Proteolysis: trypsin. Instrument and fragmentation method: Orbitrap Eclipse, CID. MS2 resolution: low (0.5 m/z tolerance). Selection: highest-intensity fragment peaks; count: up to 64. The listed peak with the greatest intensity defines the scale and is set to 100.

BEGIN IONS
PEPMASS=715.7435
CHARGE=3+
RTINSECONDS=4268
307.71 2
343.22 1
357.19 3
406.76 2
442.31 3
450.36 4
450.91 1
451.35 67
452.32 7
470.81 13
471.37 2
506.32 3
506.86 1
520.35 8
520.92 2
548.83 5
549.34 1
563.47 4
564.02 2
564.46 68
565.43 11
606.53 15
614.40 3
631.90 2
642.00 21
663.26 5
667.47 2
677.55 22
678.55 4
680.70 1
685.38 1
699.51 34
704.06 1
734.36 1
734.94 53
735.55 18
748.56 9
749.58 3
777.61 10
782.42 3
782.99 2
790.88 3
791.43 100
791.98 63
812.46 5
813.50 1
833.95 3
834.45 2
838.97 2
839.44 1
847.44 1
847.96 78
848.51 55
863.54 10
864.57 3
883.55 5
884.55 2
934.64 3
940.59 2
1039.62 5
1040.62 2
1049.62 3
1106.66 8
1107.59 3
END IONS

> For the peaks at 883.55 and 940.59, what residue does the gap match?
The gap equals 57.04 and corresponds to glycine (G), which has a residue mass of 57.02.

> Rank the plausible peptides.
[+304.2071]-GHDVVAGVGDADALIK[+304.2071] - 99%

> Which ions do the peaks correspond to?
357.19 -> b4^2+; 406.76 -> b5^2+; 442.31 -> b6^2+; 451.35 -> y1; 452.32 -> y1 M+1; 470.81 -> b7^2+; 471.37 -> a2; 520.35 -> b8^2+; 548.83 -> b9^2+; 564.46 -> y2; 565.43 -> y2 M+1; 606.53 -> b10^2+; 614.40 -> b3; 642.00 -> b11^2+; 667.47 -> y11^2+; 677.55 -> y3; 678.55 -> y3 M+1; 699.51 -> b12^2+; 734.94 -> b13^2+; 748.56 -> y4; 749.58 -> y4 M+1; 782.42 -> b14-H2O^2+; 791.43 -> b14^2+; 812.46 -> b5; 813.50 -> b5 M+1; 847.96 -> b15^2+; 863.54 -> y5; 864.57 -> y5 M+1; 883.55 -> b6; 884.55 -> b6 M+1; 934.64 -> y6; 940.59 -> b7; 1039.62 -> b8; 1040.62 -> b8 M+1; 1049.62 -> y7; 1106.66 -> y8; 1107.59 -> y8 M+1

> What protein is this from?
Response regulator transcription factor (J4032_03505, A0ABY3WDQ0), residues 28 to 43; number of other genes with the same peptide: 1.

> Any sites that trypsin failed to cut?
No, none.

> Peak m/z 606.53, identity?
m/z 606.53: b10^2+, the first 10 residues (GHDVVAGVGD), charge 2+.